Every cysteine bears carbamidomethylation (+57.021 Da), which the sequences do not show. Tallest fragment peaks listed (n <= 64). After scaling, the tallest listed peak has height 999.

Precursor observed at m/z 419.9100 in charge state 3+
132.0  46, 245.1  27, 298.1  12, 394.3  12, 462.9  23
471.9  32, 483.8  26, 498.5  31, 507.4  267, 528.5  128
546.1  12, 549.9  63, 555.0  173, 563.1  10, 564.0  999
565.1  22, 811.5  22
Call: DSLKAGDRVALL [very likely]
Modifications: none
Elemental formula: C54H96N16O18
Precursor error: -0.5 ppm
Explained intensity: 86%
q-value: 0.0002
Protein match: Sulfate adenylyltransferase (sua1, P78937)
Protein positions: 89-100
Order taken from the database: D1-S2, L3-A10
Assigned peaks:
132.0: y1
245.1: y2
507.4: b10++
528.5: y10++
555.0: b11-H2O++
564.0: b11++

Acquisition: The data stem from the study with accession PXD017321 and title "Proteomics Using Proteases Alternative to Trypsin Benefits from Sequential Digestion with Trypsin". The sample is from Schizosaccharomyces pombe OY26. The sample: strain: oy26; material: whole cell lysate; extract: in-gel digest with AspN. Proteins were cut into peptides with Asp-N. Instrument used: LTQ Orbitrap Elite. Fragmentation used: CID. Fragment masses are of low resolution, good to about 0.5 m/z.